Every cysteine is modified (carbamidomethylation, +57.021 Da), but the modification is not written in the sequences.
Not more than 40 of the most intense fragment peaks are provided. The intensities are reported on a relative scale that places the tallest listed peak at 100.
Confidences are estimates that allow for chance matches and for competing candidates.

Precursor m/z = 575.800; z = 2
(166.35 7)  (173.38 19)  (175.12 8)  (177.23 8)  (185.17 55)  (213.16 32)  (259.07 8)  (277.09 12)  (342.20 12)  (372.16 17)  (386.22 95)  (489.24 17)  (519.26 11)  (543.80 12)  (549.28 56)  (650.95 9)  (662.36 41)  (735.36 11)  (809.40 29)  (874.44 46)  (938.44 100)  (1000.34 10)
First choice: IVEM[Oxidation]LYPNR
Chance of being right: 99%
Mods: oxidation on M4
Formula: C51H83N13O15S
Bond coverage: 7 of 8
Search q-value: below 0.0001
Taxon: Ferrimicrobium acidiphilum
Stretches of unproven order: P7-N8
Fragment ions: y1 175.12, y3 386.22, y4 549.28, y5 662.36, y6 809.40, y7 938.44, y8^2 519.26, b2 213.16, b3 342.20, b4 489.24, y7-64 874.44, a2 185.17, parent-64^2 543.80

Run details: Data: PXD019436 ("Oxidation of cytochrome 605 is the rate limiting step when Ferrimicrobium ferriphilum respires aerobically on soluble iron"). Origin (species): Ferrimicrobium acidiphilum DSM 19497. The sample: strain: DSM 19497; material: cells. The protease here was trypsin. MS instrument: Orbitrap Fusion | fragmentation: HCD.